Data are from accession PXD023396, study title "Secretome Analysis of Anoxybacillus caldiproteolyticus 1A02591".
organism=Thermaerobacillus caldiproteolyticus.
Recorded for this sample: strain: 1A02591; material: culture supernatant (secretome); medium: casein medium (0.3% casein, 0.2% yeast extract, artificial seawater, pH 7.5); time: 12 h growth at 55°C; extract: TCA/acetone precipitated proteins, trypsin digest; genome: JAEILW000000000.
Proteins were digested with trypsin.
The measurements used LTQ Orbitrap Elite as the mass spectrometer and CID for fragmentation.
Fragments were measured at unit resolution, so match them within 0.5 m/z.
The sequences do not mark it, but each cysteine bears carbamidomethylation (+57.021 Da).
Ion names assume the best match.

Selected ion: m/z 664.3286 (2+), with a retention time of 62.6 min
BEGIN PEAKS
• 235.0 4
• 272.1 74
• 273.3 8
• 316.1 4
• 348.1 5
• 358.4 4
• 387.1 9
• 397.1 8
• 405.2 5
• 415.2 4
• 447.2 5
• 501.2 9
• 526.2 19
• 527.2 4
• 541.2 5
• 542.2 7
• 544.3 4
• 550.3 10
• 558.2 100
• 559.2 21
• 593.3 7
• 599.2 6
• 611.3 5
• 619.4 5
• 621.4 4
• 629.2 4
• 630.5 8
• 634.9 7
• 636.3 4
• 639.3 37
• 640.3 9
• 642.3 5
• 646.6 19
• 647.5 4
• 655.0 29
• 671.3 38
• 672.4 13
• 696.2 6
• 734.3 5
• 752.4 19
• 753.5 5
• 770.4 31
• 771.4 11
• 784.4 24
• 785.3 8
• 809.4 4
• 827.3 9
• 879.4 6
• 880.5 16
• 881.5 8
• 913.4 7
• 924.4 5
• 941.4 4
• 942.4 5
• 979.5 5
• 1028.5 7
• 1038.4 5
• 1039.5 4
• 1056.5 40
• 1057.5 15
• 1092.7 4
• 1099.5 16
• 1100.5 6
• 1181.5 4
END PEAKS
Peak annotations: [(387.1, "y3 +DPR"), (501.2, "y4 +N"), (558.2, "y5 +G"), (671.3, "y6 +L"), (784.4, "y7 +I"), (1028.5, "y9 +DE"), (1099.5, "y10 +A"), (550.3, "y10²⁺"), (415.2, "b4"), (544.3, "b5 +E"), (770.4, "b7 +IL"), (827.3, "b8 +G"), (941.4, "b9 +N"), (1056.5, "b10 +D"), (1181.5, "y11-NH3"), (397.1, "b4-H2O"), (526.2, "b5-H2O"), (639.3, "b6-H2O"), (752.4, "b7-H2O"), (809.4, "b8-H2O"), (924.4, "b9-NH3"), (1038.4, "b10-H2O"), (272.1, "y2 or a3"), (559.2, "y5 isotope"), (640.3, "b6-H2O isotope"), (672.4, "y6 isotope"), (753.5, "b7-H2O isotope"), (771.4, "b7 isotope"), (785.3, "y7 isotope"), (1057.5, "b10 isotope"), (1100.5, "y10 isotope")]
Rank 1: EVADEILGNDPR, confident, 99%
Modifications: none
Chemical formula: C55H90N16O22
Calculated monoisotopic mass: 1326.6416 Da
Explained intensity: 72%
Bond coverage: 9 of 11
Source protein: UDP-N-acetylglucosamine 2-epimerase (non-hydrolyzing) (HNR31_001324, A0A7W0BZX0)
Species: Thermaerobacillus caldiproteolyticus
Order not shown by the fragments: E1-V2, P11-R12